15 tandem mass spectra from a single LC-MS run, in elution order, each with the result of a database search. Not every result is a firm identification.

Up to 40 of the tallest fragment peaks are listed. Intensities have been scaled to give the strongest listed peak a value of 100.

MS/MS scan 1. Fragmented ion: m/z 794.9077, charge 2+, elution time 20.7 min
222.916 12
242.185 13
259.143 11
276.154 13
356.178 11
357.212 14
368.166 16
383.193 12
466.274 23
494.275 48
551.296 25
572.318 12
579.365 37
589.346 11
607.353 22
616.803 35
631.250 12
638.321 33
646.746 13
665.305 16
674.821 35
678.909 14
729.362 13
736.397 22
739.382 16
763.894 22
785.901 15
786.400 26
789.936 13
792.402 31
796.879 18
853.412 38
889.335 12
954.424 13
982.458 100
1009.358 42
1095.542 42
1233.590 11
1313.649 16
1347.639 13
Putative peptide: LKDHIENTSGFATR (almost certain, 99%)
Matched intensity: 65%
Cleavages seen: 10 of 13
Precursor neutral mass: 1587.801 Da
Labelled peaks:
mz,ion
242.19,b2
259.14,y2-NH3
357.21,b3
466.27,a4
494.28,b4
551.30,y5
579.37,a5
589.35,b5-H2O
607.35,b5
616.80,y11++
638.32,y6
665.31,y12-H2O++
729.36,y13-H2O++
736.40,b6
739.38,y7
785.90,precursor-H2O++
786.40,precursor-NH3++
853.41,y8
982.46,y9
1095.54,b10
1313.65,b12
1347.64,y12

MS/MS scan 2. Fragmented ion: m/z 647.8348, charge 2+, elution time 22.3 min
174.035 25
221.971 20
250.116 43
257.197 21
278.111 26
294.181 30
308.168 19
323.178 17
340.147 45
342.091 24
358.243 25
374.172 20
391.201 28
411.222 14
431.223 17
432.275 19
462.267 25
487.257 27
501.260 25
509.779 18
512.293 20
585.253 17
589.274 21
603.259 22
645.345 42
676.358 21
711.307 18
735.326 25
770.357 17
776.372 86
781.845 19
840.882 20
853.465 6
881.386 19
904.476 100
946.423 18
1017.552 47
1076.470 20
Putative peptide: NYIKEETIER (highly likely, 90%)
Matched intensity: 39%
Cleavages seen: 3 of 9
Precursor neutral mass: 1293.655 Da
Labelled peaks:
mz,ion
250.12,a2
278.11,b2
374.17,b3-NH3
391.20,b3
487.26,b8-H2O++
501.26,y4-NH3
776.37,y6
904.48,y7
1017.55,y8

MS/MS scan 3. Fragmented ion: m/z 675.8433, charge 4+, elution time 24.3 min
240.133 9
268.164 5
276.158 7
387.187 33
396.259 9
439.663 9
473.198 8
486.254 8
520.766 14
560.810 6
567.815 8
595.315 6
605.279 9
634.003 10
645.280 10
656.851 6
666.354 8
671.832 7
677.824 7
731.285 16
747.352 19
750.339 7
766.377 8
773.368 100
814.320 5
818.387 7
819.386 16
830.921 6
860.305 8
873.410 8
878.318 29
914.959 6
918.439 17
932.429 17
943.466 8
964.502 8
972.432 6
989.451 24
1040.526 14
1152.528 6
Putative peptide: KEETTTEVKVEEEKPAVPAAEEEK (highly likely, 90%)
Matched intensity: 53%
Cleavages seen: 9 of 23
Precursor neutral mass: 2699.344 Da
Labelled peaks:
mz,ion
240.13,b2-H2O
268.16,int. PAV
276.16,y2
387.19,b3
396.26,int. KPAV
486.25,int. KVEE
520.77,y10++
605.28,y5
773.37,y7
819.39,b7
830.92,b14++
914.96,b16++
918.44,b8
943.47,y9
964.50,b17++
1040.53,y10

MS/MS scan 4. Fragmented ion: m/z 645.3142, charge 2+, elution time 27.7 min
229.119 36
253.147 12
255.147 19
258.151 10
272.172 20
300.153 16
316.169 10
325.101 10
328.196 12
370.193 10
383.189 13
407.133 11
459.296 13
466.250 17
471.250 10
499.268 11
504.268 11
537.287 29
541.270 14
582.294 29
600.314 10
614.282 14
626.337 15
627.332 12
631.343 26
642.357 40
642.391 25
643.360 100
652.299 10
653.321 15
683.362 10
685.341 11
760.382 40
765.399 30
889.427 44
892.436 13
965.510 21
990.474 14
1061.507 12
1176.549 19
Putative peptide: IDATEEGDLAQK (almost certain, 99%)
Matched intensity: 32%
Cleavages seen: 7 of 11
Taxon: Arabidopsis thaliana
Precursor neutral mass: 1288.614 Da
Labelled peaks:
mz,ion
229.12,b2
300.15,b3
316.17,y6++
328.20,y3-H2O
383.19,b4-H2O
459.30,y4
631.34,y6
760.38,y7
889.43,y8
990.47,y9
1061.51,y10
1176.55,y11

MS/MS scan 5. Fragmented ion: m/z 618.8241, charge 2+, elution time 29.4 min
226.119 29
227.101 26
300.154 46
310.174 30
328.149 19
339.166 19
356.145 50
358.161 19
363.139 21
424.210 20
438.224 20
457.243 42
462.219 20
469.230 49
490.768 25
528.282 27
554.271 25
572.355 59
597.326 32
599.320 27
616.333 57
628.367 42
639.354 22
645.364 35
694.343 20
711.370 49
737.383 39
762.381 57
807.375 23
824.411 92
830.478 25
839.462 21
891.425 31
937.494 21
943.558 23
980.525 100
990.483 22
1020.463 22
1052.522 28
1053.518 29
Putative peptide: LADLSSSTSVTR (highly likely, 90%)
Matched intensity: 19%
Cleavages seen: 4 of 11
Precursor neutral mass: 1235.634 Da
Labelled peaks:
mz,ion
300.15,b3
737.38,y7
824.41,y8
937.49,y9
1052.52,y10
1053.52,y10 iso1

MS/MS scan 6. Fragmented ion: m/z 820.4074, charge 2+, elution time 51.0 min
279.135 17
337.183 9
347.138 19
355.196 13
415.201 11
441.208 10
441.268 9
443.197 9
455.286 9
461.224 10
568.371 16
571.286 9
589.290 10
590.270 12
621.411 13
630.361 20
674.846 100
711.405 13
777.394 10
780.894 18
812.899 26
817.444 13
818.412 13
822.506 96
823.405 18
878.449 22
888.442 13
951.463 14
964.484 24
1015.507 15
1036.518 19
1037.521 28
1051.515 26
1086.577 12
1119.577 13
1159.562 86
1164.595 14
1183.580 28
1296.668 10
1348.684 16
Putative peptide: SGFPSLSSSSQTWLR (highly likely, 90%)
Matched intensity: 22%
Cleavages seen: 4 of 14
Precursor neutral mass: 1638.800 Da
Labelled peaks:
mz,ion
571.29,b6-H2O
674.85,y12++
964.48,y8
1051.52,y9
1164.60,y10
1348.68,y12

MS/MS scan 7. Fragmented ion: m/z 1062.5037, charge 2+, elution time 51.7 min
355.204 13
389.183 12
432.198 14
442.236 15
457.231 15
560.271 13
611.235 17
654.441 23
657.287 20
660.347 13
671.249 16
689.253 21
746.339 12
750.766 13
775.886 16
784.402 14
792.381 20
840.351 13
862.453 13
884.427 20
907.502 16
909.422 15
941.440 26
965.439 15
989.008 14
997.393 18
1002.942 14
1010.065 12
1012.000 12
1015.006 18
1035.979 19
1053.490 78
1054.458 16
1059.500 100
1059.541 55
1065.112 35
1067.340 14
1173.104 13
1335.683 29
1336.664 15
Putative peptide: IEDTDDVTEEMVETTLKR (about even, 60%); alternatively anything else (about even, 40%)
Precursor neutral mass: 2122.993 Da
Labelled peaks:
mz,ion
671.25,b6-H2O
689.25,b6
775.89,y13++
941.44,y16++
1053.49,precursor-H2O++
1336.66,y11

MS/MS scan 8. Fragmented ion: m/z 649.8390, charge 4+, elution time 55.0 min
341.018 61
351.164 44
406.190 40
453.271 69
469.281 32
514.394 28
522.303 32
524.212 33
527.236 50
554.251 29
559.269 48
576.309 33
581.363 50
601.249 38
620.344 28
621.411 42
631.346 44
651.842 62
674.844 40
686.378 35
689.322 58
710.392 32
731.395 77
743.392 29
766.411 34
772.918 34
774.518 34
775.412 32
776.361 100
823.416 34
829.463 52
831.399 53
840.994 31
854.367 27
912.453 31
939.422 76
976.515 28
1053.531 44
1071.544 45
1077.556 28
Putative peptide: KAVEYLMELKPEILYSEFEHK (highly likely, 90%)
Matched intensity: 28%
Cleavages seen: 6 of 20
Taxon: Arabidopsis thaliana
Precursor neutral mass: 2595.327 Da
Labelled peaks:
mz,ion
453.27,int. PEIL
686.38,b6-H2O
689.32,y5
772.92,b13++
776.36,y6
823.42,y20+++
829.46,b14++
939.42,y7
1077.56,b9

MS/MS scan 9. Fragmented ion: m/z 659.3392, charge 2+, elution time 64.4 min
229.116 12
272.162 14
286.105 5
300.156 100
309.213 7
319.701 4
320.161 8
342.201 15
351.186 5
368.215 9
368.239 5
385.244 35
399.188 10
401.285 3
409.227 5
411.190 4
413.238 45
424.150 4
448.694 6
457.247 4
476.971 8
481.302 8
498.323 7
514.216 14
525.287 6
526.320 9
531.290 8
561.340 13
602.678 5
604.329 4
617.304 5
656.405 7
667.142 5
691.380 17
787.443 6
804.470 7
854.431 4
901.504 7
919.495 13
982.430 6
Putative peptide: [Gln->pyro-Glu]-QSSLDLMTQALK (highly likely, 90%)
Matched intensity: 16%
Cleavages seen: 4 of 11
Precursor neutral mass: 1316.664 Da
Labelled peaks:
mz,ion
286.11,b3
399.19,b4
514.22,b5
691.38,y6
787.44,y7-NH3
804.47,y7
919.50,y8

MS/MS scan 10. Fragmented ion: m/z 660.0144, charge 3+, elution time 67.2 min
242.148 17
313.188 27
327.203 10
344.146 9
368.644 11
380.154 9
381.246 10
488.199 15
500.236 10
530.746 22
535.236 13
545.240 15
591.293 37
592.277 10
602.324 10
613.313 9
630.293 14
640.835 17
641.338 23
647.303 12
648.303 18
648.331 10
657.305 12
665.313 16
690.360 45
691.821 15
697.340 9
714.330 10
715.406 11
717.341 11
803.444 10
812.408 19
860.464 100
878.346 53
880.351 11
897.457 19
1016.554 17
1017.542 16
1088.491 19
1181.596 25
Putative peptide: ALGIDDIVGFDFIDKPSR (highly likely, 90%)
Matched intensity: 29%
Cleavages seen: 7 of 17
Precursor neutral mass: 1977.021 Da
Labelled peaks:
mz,ion
242.15,b3
313.19,int. KPS
344.15,int. IDD
591.29,y10++
602.32,y5
640.84,y11++
641.34,y11++ iso1
715.41,y6
812.41,y14++
897.46,y16++
1181.60,y10

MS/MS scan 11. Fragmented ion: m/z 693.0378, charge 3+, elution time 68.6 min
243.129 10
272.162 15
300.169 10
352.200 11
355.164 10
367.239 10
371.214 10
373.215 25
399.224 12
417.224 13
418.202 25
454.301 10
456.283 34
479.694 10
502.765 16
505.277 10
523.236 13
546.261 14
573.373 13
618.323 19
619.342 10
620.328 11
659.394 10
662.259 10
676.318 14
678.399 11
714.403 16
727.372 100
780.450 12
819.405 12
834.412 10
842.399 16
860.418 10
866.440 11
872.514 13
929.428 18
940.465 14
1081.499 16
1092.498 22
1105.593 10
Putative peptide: TAVLALGFVLYSDPEQTPR (highly likely, 90%)
Matched intensity: 41%
Cleavages seen: 8 of 18
Precursor neutral mass: 2076.092 Da
Labelled peaks:
mz,ion
272.16,b3
355.16,int. PEQ
367.24,b4-H2O
373.22,y3
456.28,b5
727.37,y6
842.40,y7
872.51,b9
929.43,y8
1092.50,y9

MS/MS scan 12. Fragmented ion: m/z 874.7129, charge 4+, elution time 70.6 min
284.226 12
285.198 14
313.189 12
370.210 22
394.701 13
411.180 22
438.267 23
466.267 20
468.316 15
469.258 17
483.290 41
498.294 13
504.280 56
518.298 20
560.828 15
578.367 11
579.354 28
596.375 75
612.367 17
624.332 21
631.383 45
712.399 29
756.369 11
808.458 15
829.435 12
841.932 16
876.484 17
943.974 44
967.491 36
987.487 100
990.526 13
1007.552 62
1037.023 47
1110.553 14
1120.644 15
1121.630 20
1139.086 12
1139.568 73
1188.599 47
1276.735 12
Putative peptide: QAIGLLPENALVGFVSFGTQAHVHELGFSDLTK (highly likely, 90%)
Matched intensity: 59%
Cleavages seen: 12 of 32
Precursor neutral mass: 3494.822 Da
Labelled peaks:
mz,ion
313.19,b3
370.21,b4
466.27,b5-NH3
483.29,b5
578.37,b6-H2O
579.35,b6-NH3
596.38,b6
624.33,int. PENALV
841.93,y15++
943.97,y17++
967.49,y27+++
987.49,y18++
990.53,b10-NH3
1007.55,b10
1037.02,y19++
1110.55,y20++
1120.64,b11
1139.09,y21++
1188.60,y22++
1276.74,b13

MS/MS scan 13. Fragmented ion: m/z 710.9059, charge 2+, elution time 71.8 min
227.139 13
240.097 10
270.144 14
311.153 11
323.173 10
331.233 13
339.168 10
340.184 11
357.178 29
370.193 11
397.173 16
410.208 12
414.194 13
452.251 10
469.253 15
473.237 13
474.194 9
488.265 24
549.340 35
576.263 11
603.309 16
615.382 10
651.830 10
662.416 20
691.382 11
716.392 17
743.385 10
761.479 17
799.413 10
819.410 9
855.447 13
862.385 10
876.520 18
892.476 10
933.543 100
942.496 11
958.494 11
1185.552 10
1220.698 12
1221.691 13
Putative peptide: SLSSLGDVIFALAK (almost certain, 99%)
Matched intensity: 45%
Cleavages seen: 7 of 13
Precursor neutral mass: 1419.797 Da
Labelled peaks:
mz,ion
270.14,b3-H2O
331.23,y3
357.18,b4-H2O
488.27,b5
549.34,y5
662.42,y6
761.48,y7
876.52,y8
933.54,y9
1220.70,y12

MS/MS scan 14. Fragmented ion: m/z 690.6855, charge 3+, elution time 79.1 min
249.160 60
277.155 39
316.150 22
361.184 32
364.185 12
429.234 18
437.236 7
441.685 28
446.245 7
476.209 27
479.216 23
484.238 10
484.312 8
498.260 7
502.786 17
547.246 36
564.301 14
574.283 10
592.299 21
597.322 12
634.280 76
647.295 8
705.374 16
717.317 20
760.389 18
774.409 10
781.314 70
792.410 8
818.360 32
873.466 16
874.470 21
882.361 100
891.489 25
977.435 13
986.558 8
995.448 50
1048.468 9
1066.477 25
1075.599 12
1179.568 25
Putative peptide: YLSDILSVLALTM[Oxidation]SADGER (almost certain, 99%)
Matched intensity: 88%
Cleavages seen: 15 of 18
Taxon: Arabidopsis thaliana
Precursor neutral mass: 2069.035 Da
Labelled peaks:
mz,ion
249.16,a2
277.16,b2
316.15,int. LSD
361.18,y3
364.19,b3
429.23,int. LSDI
441.69,y8++
476.21,y4
479.22,b4
547.25,y5
564.30,a5
574.28,b5-H2O
592.30,b5
634.28,y6
705.37,b6
717.32,y7-CH4SO
774.41,b7-H2O
781.31,y7
792.41,b7
818.36,y8-CH4SO
873.47,b8-H2O
882.36,y8
891.49,b8
977.44,y9-H2O
986.56,b9-H2O
995.45,y9
1048.47,y10-H2O
1066.48,y10
1075.60,b10
1179.57,y11

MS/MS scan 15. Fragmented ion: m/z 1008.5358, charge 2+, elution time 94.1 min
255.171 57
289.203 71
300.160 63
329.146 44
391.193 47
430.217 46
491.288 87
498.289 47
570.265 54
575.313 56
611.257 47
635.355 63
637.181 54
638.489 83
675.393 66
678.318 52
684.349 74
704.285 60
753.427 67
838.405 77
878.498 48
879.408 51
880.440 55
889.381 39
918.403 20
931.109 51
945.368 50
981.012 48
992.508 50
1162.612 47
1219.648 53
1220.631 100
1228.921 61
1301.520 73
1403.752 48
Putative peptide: DIIGVDAIGAVIEDLGFNGK (highly likely, 90%)
Matched intensity: 22%
Cleavages seen: 8 of 19
Precursor neutral mass: 2015.057 Da
Labelled peaks:
mz,ion
498.29,b5
635.36,y6
684.35,b7
879.41,y8
992.51,y9
1162.61,y11
1219.65,y12
1403.75,y14

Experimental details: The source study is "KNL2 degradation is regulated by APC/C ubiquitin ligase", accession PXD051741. organism=Arabidopsis thaliana. Experimental condition: extract: IgG bead affinity purification, in-gel tryptic digest. Digestion enzyme: trypsin. Source instrument: maXis.